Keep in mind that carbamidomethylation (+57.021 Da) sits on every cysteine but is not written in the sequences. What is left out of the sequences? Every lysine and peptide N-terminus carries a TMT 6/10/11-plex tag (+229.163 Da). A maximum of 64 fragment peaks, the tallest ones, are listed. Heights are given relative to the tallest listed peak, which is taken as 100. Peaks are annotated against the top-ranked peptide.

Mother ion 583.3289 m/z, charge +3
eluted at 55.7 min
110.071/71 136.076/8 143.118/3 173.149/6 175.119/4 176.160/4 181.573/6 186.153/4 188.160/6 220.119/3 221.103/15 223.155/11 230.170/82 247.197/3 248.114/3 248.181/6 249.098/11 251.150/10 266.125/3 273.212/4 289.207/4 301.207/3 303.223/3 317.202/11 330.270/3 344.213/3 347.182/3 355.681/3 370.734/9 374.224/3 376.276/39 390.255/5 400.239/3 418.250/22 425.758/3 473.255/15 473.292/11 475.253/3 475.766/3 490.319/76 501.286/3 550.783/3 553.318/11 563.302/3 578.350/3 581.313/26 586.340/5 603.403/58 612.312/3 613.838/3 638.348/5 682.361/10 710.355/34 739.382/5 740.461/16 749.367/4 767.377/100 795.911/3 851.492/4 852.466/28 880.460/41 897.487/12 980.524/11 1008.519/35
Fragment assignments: y1 376.28 | y2 490.32 | y3 603.40 | y4 740.46 | y4^2 370.73 | b1 317.20 | b2 418.25 | b3 581.31 | b4 710.36 | b5 767.38 | b6 880.46 | b7 1008.52 | y2-NH3 473.29 | y5-NH3 851.49 | b2-H2O 400.24 | b3-H2O 563.30 | b5-H2O 749.37 | a1 289.21 | a2 390.26 | a3 553.32 | a4 682.36 | a5 739.38 | a6 852.47 | a7 980.52 | internal-HL-CO 223.16 | internal-HL 251.15 | internal-QH 266.13 | immonium H 110.07 | immonium Y 136.08 | whole tag 230.17
Plausible peptides:
- STYEGLQHLNK (almost certain, 99%)
Mods: only the fixed ones | Chemical formula: C72[13C]8H128N18[15N]2O23 | Precursor error: -1.2 ppm | Intensity explained: 82% | Bonds covered: 10 of 10 | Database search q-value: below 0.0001 | Protein match: Protein FAM81A (Fam81a, Q3UXZ6) | Organism: Mus musculus | Observed mass: 1746.965 Da | Residues whose order the peaks leave open: none

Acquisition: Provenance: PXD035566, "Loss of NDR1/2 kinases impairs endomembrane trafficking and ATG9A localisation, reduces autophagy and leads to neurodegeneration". The sample was obtained from Mus musculus. The sample: strain: C57BL/6J background; material: hippocampus; time: postnatal day 20; extract: total proteome (phospho-enrichment flow-through), high-pH reversed-phase fraction; tmt mix: 5 control and 5 Ndr1/2 double knockout hippocampi; fraction: high-pH fraction 4. Digestion of the proteins employed trypsin. The instrument was Orbitrap Eclipse, and the fragmentation method was HCD.